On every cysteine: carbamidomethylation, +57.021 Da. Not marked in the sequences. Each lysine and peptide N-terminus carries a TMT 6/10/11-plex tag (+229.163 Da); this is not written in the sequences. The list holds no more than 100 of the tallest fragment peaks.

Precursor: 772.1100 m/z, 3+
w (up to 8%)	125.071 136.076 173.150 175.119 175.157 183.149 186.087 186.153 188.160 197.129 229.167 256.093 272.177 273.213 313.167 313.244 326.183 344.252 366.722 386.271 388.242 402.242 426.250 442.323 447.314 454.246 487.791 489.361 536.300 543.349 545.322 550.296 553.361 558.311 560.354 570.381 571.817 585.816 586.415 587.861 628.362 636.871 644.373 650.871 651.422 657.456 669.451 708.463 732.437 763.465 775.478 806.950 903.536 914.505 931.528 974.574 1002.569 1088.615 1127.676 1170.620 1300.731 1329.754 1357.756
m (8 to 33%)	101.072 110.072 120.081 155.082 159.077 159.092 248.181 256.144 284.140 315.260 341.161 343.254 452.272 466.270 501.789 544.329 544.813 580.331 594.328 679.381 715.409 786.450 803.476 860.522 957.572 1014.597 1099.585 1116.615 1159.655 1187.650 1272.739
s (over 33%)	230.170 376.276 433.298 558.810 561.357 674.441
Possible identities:
1. RQFAAQANAIGPWIQGK: 0.90
PTMs: only the fixed ones
Formula: C100[13C]8H170N28[15N]2O26
Monoisotopic mass: 2313.3112 Da
Precursor mass error: -1.3 ppm
Matched intensity: 75%
Bonds covered: 14 of 16
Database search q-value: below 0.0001
Protein match: Alpha-actinin-3 (Actn3, O88990)
Species: Mus musculus
Precursor neutral mass: 2313.308 Da
Ion assignments: 376.28: y1; 433.30: y2; 561.36: y3; 674.44: y4; 860.52: y5; 957.57: y6; 1014.60: y7; 1127.68: y8; 386.27: b1; 732.44: b4; 366.72: b4++; 803.48: b5; 402.24: b5++; 931.53: b6; 466.27: b6++; 1002.57: b7; 501.79: b7++; 1116.62: b8; 558.81: b8++; 1187.65: b9; 594.33: b9++; 1300.73: b10; 650.87: b10++; 1357.76: b11; 679.38: b11++; 543.35: y3-H2O; 544.33: y3-NH3; 644.37: b3-NH3; 715.41: b4-NH3; 786.45: b5-NH3; 914.51: b6-NH3; 1099.59: b8-NH3; 550.30: b8-NH3++; 1170.62: b9-NH3; 585.82: b9-NH3++; 775.48: a5; 903.54: a6; 974.57: a7; 1088.62: a8; 1159.66: a9; 1272.74: a10; 1329.75: a11; 155.08: GP internal; 186.09: AN internal; 256.14: PW-CO internal; 284.14: PW internal; 341.16: GPW internal; 454.25: IGPW internal; 101.07: Q immonium; 120.08: F immonium; 159.09: W immonium; 230.17: whole tag

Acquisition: Sample from Mus musculus. The peptides result from digestion with trypsin. Acquisition instrument: Q Exactive HF.